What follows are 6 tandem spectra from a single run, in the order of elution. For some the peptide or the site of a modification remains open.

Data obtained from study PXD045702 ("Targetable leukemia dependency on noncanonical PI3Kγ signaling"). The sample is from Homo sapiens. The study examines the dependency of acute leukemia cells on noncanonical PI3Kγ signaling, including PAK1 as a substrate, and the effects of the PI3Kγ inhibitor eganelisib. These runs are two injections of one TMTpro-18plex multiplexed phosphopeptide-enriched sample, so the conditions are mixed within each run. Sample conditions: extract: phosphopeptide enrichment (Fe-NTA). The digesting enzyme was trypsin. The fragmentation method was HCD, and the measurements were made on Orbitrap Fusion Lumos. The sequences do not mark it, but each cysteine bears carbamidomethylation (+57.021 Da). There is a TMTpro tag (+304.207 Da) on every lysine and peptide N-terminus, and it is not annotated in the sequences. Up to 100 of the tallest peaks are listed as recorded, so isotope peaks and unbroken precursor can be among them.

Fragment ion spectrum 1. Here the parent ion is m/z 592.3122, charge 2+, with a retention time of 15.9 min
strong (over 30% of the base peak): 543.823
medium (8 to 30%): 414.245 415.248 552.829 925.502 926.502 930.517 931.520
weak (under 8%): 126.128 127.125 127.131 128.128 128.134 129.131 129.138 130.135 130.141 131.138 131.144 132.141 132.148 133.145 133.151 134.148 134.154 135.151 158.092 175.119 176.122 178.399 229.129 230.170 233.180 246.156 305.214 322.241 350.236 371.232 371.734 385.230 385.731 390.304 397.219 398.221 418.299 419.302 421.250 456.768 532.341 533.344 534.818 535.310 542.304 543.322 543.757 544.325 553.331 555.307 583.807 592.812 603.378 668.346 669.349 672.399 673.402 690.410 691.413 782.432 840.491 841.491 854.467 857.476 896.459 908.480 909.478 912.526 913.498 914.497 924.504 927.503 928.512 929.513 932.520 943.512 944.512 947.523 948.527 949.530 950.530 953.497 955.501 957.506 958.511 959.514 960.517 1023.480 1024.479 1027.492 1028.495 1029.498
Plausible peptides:
  LNAS[+79.9663]PAAR, 90%
Matched peaks: 126.128 reporter, 127.125 reporter, 127.131 reporter, 128.128 reporter, 128.134 reporter, 129.131 reporter, 129.138 reporter, 130.135 reporter, 130.141 reporter, 131.138 reporter, 131.144 reporter, 132.141 reporter, 132.148 reporter, 133.145 reporter, 133.151 reporter, 134.148 reporter, 134.154 reporter, 135.151 reporter, 158.092 y1-NH3, 175.119 y1, 176.122 y1 isotope, 229.129 y2-NH3, 246.156 y2, 305.214 cleaved tag, 390.304 a1, 397.219 y4-NH3, 414.245 y4, 418.299 b1, 419.302 b1 isotope, 532.341 b2, 533.344 b2 isotope, 543.322 parent-H3PO4++, 603.378 b3, 668.346 y7-H3PO4, 672.399 b4-H3PO4, 840.491 b6-H3PO4

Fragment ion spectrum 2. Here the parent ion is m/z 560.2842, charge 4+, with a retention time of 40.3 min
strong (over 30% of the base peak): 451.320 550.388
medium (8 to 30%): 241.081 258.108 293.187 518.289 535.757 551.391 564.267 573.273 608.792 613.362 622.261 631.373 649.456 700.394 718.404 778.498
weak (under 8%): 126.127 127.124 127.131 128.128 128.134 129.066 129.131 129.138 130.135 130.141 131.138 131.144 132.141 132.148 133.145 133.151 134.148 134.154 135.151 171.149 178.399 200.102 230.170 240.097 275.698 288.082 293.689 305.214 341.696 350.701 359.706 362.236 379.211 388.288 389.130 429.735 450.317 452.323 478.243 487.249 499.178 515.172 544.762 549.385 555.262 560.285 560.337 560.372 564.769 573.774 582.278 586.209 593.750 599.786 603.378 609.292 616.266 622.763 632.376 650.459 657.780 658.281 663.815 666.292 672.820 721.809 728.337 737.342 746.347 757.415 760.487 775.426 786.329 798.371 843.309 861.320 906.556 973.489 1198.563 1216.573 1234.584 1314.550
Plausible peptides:
  GSS[+79.9663]LSGTDDGAQEVVK, 95%
Matched peaks: 126.127 reporter, 127.124 reporter, 127.131 reporter, 128.128 reporter, 128.134 reporter, 129.066 int. GA, 129.131 reporter, 129.138 reporter, 130.135 reporter, 130.141 reporter, 131.138 reporter, 131.144 reporter, 132.141 reporter, 132.148 reporter, 133.145 reporter, 133.151 reporter, 134.148 reporter, 134.154 reporter, 135.151 reporter, 200.102 int. AQ, 240.097 int. QE-H2O, 258.108 int. QE, 275.698 y2++, 288.082 int. DDG, 305.214 cleaved tag, 362.236 b1, 389.130 int. GTDD, 451.320 y1, 452.323 y1 isotope, 518.289 b3-H3PO4, 550.388 y2, 551.391 y2 isotope, 560.285 parent++++, 616.266 b3, 631.373 b4-H3PO4, 632.376 b4-H3PO4 isotope, 649.456 y3, 650.459 y3 isotope, 718.404 b5-H3PO4, 760.487 y4-H2O, 775.426 b6-H3PO4, 778.498 y4, 798.371 b5-H2O, 906.556 y5, 1234.584 b11-H3PO4, 1314.550 b11-H2O

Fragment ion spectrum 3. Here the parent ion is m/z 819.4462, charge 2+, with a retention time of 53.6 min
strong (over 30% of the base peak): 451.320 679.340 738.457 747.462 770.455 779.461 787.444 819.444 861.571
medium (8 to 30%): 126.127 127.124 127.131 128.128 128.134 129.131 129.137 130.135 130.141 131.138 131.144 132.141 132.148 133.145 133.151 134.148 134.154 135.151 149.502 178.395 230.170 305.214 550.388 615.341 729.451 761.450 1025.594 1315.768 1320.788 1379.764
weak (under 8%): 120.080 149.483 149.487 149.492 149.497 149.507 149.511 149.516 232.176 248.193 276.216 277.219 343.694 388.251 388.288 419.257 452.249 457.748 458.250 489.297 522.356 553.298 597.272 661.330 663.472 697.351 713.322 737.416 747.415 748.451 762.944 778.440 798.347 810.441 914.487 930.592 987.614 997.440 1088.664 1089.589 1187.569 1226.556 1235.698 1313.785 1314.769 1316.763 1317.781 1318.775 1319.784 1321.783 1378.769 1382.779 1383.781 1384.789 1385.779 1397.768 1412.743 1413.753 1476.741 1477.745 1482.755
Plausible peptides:
  M[+15.9949]TGS[+79.9663]PTLVK, 99%
Matched peaks: 126.127 reporter, 127.124 reporter, 127.131 reporter, 128.128 reporter, 128.134 reporter, 129.131 reporter, 129.137 reporter, 130.135 reporter, 130.141 reporter, 131.138 reporter, 131.144 reporter, 132.141 reporter, 132.148 reporter, 133.145 reporter, 133.151 reporter, 134.148 reporter, 134.154 reporter, 135.151 reporter, 305.214 cleaved tag, 451.320 y1, 452.249 b1, 489.297 b2-CH4SO, 550.388 y2, 553.298 b2, 663.472 y3, 679.340 b4-H3PO4, 713.322 b4-CH4SO, 770.455 parent-H3PO4++, 787.444 parent-CH4SO++, 810.441 parent-H2O++, 819.444 parent++, 861.571 y5, 930.592 y6-H3PO4, 987.614 y7-H3PO4, 1088.664 y8-H3PO4, 1089.589 b8-H3PO4, 1187.569 b8

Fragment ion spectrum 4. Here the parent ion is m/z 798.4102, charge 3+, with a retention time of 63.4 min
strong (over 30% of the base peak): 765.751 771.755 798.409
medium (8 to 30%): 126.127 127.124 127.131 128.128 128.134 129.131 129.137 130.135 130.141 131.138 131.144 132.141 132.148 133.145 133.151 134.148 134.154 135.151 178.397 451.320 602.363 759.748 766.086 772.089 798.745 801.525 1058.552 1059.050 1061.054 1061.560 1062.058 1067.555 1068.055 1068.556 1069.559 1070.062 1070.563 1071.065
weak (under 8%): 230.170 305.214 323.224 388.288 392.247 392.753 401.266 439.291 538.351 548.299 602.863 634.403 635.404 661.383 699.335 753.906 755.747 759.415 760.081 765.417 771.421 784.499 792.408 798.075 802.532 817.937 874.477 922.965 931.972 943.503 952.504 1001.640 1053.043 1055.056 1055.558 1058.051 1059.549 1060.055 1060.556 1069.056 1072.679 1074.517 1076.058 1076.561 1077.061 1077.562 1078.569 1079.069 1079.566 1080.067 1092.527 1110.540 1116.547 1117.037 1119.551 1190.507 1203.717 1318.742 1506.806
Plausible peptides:
  SSS[+79.9663]LQGMDMASLPPRK, 98%
Matched peaks: 126.127 reporter, 127.124 reporter, 127.131 reporter, 128.128 reporter, 128.134 reporter, 129.131 reporter, 129.137 reporter, 130.135 reporter, 130.141 reporter, 131.138 reporter, 131.144 reporter, 132.141 reporter, 132.148 reporter, 133.145 reporter, 133.151 reporter, 134.148 reporter, 134.154 reporter, 135.151 reporter, 305.214 cleaved tag, 392.247 b1, 401.266 y4++, 451.320 y1, 548.299 b3-H3PO4, 602.363 y8++, 602.863 y8++ isotope, 661.383 b4-H3PO4, 753.906 y11++, 765.751 parent-H3PO4+++, 766.086 parent-H3PO4+++ isotope, 784.499 y4-NH3, 792.408 parent-H2O+++, 798.409 parent+++, 798.745 parent+++ isotope, 801.525 y4, 802.532 y4 isotope, 817.937 y12++, 874.477 y13++, 922.965 b15-H3PO4++, 952.504 y15-H3PO4++, 1001.640 y6, 1072.679 y7, 1092.527 b8-H3PO4, 1190.507 b8, 1203.717 y8, 1318.742 y9, 1506.806 y11

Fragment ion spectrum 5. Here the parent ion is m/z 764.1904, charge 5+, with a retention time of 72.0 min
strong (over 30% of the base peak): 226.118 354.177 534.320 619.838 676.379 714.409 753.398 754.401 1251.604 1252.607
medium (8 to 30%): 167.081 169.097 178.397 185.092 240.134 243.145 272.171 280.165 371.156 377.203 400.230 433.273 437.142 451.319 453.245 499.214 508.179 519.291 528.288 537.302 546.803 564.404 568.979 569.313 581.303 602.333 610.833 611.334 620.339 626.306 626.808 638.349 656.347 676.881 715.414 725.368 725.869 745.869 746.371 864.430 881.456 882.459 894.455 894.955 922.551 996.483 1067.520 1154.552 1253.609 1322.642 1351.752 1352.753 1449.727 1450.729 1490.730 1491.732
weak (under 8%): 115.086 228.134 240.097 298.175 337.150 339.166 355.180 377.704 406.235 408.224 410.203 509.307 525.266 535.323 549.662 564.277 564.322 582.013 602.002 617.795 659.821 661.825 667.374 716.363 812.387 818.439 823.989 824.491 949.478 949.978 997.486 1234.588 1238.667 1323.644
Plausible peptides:
  QTPT[+79.9663]PPTTQLPQQVQPSLPAAPSADQPQQQPR, 95%
Matched peaks: 167.081 int. PS-H2O, 169.097 int. PA, 185.092 int. PS, 226.118 int. PQ, 228.134 int. QV, 240.134 int. PAA, 272.171 y2, 280.165 int. PSL-H2O, 298.175 int. PSL, 354.177 int. PQQ, 355.180 int. PQQ isotope, 371.156 int. PSAD, 377.203 y6++, 377.704 y6++ isotope, 400.230 y3, 433.273 b1, 453.245 int. PQQV, 499.214 int. PSADQ, 525.266 int. PPTTQ, 528.288 y4, 534.320 b2, 535.323 b2 isotope, 537.302 int. PSLPAA, 581.303 int. PQQVQ, 617.795 y11-NH3++, 626.306 y11++, 626.808 y11++ isotope, 638.349 int. PPTTQL, 656.347 y5, 661.825 y12++, 714.409 b4-H3PO4, 715.414 b4-H3PO4 isotope, 745.869 y14++, 746.371 y14++ isotope, 753.398 y6, 754.401 y6 isotope, 812.387 b4, 864.430 y7-NH3, 881.456 y7, 882.459 y7 isotope, 894.455 y17++, 894.955 y17++ isotope, 949.478 y18-H2O++, 949.978 y18-H2O++ isotope, 996.483 y8, 997.486 y8 isotope, 1067.520 y9, 1154.552 y10, 1234.588 y11-NH3, 1238.667 b9-H3PO4, 1251.604 y11, 1252.607 y11 isotope, 1253.609 y11 2nd isotope, 1322.642 y12, 1323.644 y12 isotope, 1351.752 b10-H3PO4, 1352.753 b10-H3PO4 isotope, 1449.727 b10, 1450.729 b10 isotope, 1490.730 y14, 1491.732 y14 isotope

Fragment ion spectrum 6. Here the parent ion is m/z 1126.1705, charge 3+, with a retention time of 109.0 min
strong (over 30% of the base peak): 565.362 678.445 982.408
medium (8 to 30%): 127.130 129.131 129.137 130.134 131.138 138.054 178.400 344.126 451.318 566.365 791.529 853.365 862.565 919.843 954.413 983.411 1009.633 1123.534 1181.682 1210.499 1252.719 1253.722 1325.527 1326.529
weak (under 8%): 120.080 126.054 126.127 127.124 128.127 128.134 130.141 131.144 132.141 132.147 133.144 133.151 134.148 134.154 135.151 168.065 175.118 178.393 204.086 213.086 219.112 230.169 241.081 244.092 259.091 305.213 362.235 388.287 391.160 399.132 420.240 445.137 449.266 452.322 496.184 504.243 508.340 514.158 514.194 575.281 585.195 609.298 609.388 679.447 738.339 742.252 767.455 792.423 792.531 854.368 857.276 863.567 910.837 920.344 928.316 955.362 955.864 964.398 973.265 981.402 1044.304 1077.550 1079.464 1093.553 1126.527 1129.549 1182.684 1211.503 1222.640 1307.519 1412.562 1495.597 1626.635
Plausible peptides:
  GSCEDEPMDST[+79.9663]MDDAVAGDFALINK, 80%
  GSCEDEPMDS[+79.9663]TMDDAVAGDFALINK, 20%
The fragments leave the site open.
Matched peaks (best match): 120.080 Imm-F, 126.127 reporter, 127.124 reporter, 127.130 reporter, 128.127 reporter, 128.134 reporter, 129.131 reporter, 129.137 reporter, 130.134 reporter, 130.141 reporter, 131.138 reporter, 131.144 reporter, 132.141 reporter, 132.147 reporter, 133.144 reporter, 133.151 reporter, 134.148 reporter, 134.154 reporter, 135.151 reporter, 219.112 int. FA, 244.092 int. AGD, 305.213 cleaved tag, 344.126 int. PMD, 362.235 b1, 391.160 int. AGDF, 449.266 b2, 451.318 y1, 452.322 y1 isotope, 565.362 y2, 566.365 y2 isotope, 609.298 b3, 678.445 y3, 679.447 y3 isotope, 738.339 b4, 791.529 y4, 792.531 y4 isotope, 853.365 b5, 854.368 b5 isotope, 862.565 y5, 863.567 y5 isotope, 954.413 a6, 964.398 b6-H2O, 982.408 b6, 983.411 b6 isotope, 1009.633 y6, 1079.464 b7, 1181.682 y8, 1182.684 y8 isotope, 1210.499 b8, 1211.503 b8 isotope, 1252.719 y9, 1253.722 y9 isotope, 1307.519 b9-H2O, 1325.527 b9, 1326.529 b9 isotope, 1412.562 b10, 1495.597 b11-H3PO4, 1626.635 b12-H3PO4